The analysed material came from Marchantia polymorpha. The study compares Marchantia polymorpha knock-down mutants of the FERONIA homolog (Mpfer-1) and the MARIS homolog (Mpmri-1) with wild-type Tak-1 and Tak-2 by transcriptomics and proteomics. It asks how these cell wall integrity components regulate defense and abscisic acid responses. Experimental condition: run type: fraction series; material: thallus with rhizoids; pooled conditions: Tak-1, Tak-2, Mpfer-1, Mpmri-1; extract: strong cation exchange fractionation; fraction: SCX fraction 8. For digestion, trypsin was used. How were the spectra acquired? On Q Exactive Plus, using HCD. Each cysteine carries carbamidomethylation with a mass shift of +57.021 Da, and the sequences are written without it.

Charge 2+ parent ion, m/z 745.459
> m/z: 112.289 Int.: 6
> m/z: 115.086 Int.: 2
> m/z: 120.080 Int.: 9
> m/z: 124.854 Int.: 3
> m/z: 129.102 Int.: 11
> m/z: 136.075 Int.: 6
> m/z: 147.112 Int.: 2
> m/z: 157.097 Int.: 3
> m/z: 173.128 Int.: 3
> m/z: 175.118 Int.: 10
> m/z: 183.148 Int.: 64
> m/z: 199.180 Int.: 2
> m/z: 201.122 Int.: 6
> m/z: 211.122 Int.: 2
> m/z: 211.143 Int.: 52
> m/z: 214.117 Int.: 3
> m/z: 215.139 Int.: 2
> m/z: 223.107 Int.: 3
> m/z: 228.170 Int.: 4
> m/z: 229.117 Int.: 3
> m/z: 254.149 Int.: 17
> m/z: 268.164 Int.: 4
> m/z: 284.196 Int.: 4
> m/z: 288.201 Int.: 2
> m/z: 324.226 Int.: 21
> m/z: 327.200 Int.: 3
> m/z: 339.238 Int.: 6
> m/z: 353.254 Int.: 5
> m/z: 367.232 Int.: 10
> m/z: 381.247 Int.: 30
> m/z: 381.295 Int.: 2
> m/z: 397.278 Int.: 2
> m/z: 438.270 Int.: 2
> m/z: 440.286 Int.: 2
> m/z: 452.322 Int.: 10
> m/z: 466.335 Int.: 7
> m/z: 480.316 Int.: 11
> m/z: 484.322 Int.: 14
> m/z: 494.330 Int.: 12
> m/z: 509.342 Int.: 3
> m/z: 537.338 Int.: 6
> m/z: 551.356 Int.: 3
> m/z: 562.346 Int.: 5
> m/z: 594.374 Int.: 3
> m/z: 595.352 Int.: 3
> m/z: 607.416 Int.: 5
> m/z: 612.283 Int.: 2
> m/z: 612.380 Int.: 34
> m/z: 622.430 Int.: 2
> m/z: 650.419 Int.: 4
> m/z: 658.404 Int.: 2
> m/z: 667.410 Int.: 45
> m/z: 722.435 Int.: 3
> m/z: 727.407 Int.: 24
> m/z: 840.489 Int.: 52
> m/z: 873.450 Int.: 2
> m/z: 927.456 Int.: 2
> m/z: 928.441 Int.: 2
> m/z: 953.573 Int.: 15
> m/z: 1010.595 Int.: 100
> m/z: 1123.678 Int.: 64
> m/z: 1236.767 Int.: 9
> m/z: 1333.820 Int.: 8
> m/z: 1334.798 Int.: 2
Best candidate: GVPILGIIDQPVLR
Assignment confidence: confident
Monoisotopic mass: 1488.9028 Da; Backbone bonds with an ion: 11 of 13; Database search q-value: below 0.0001; Order not shown by the fragments: G1-V2, P11-V12
Peak annotations: 1010.595 y9, 1123.678 y10, 183.148 PI-CO internal, 211.143 PI internal, 840.489 y7, 667.410 y12++, 612.380 y5, 381.247 PILG internal, 727.407 y6, 324.226 PIL internal, 254.149 b3, 953.573 y8, 484.322 y4, 494.330 PILGI internal, 480.316 b5, 129.102 a2, 367.232 b4, 175.118 y1, 452.322 a5, 1236.767 y11, 1333.820 y12, 339.238 a4, 537.338 b6, 201.122 ID-CO internal, 607.416 PILGII internal, 562.346 y10++, 284.196 ILG internal, 650.419 b7, 157.097 b2, 229.117 ID internal, 595.352 y5-NH3, 509.342 a6, 438.270 QPVL internal, 288.201 y2, 658.404 y12-H2O++, 622.430 a7, 397.278 ILGI internal